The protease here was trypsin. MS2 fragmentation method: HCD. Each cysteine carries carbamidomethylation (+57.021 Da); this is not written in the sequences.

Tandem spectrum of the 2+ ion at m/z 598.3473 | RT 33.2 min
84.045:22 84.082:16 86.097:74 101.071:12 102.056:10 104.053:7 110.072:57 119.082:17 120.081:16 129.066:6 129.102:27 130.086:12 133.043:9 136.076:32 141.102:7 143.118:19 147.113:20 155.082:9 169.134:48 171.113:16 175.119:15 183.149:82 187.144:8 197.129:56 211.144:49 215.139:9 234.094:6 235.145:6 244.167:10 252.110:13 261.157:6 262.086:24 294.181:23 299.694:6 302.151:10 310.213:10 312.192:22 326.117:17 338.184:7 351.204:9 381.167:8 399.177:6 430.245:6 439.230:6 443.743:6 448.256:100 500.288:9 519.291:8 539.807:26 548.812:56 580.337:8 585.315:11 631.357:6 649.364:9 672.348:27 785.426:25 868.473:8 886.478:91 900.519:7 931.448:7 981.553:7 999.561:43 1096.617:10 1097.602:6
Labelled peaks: 147.113 (y1 +K), 294.181 (y2 +F), 351.204 (y3 +G), 448.256 (y4 +P), 585.315 (y5 +H), 672.348 (y6 +S), 785.426 (y7 +L), 886.478 (y8 +T), 443.743 (y8²⁺), 999.561 (y9 +L), 500.288 (y9²⁺), 1096.617 (y10 +P), 548.812 (y10²⁺), 197.129 (b2 +VP), 310.213 (b3 +L), 129.102 (y1-H2O), 130.086 (y1-NH3), 430.245 (y4-H2O), 868.473 (y8-H2O), 981.553 (y9-H2O), 539.807 (y10-H2O²⁺), 169.134 (a2), 155.082 (internal PG), 183.149 (internal PL-CO), 187.144 (internal LT-CO), 211.144 (internal PL), 215.139 (internal LT), 302.151 (internal PGF), 312.192 (internal PLT), 338.184 (internal LSH), 439.230 (internal TLSH), 649.364 (internal PLTLSH), 84.082 (imm(K-NH3)), 86.097 (imm(L/I)), 110.072 (imm(H)), 120.081 (imm(F))
ID: VPLTLSHPGFK - high
Modified residues: none; Precursor error: +3.3 ppm; Bonds covered: 10 of 10; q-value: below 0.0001; Residues the ladder does not order: none